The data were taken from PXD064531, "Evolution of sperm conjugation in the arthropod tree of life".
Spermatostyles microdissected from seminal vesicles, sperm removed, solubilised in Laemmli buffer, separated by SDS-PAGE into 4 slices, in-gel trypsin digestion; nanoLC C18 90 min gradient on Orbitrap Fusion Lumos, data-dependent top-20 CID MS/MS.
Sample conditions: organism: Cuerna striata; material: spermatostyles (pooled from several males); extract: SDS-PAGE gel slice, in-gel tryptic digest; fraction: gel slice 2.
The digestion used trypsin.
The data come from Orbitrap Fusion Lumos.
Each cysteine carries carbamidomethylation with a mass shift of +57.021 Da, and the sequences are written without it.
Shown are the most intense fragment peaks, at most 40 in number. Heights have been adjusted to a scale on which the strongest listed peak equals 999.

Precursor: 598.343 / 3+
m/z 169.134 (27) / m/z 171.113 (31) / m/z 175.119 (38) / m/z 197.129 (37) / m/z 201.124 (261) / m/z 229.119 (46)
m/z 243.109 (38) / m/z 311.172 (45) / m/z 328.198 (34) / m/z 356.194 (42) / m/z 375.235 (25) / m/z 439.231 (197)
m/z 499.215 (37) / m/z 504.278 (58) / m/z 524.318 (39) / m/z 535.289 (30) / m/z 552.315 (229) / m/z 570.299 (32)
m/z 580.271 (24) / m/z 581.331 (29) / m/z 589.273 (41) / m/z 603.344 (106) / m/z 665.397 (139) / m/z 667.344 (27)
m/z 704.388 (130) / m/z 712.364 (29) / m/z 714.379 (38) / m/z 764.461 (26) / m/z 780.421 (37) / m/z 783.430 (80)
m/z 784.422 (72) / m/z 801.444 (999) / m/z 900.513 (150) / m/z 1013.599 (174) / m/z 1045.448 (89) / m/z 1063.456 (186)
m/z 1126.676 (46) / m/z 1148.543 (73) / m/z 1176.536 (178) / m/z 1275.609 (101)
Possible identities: {"DIPVNQIIVPTVETVR": "firm"}
Matched intensity: 75% | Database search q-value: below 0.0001 | Protein: AAA+ ATPase domain-containing protein (g.36594, A0A1B6F584) | Position in protein: 887-902 | Precursor neutral mass: 1792.007 Da | Residues the ladder does not order: D1-I2, P3-Q6, T14-V15
Annotated peaks: 169.13: int(PV-CO) | 175.12: y1 | 197.13: int(PV) | 201.12: a2 | 229.12: b2 | 243.11: int(NQ) | 311.17: int(PVN) | 356.19: int(NQI) | 375.24: y3 | 439.23: int(PVNQ) | 504.28: y4 | 552.32: int(PVNQI) | 603.34: y5 | 665.40: int(PVNQII) | 667.34: b6 | 704.39: y6 | 780.42: b7 | 783.43: y7-H2O | 784.42: y7-NH3 | 801.44: y7 | 900.51: y8 | 1013.60: y9 | 1126.68: y10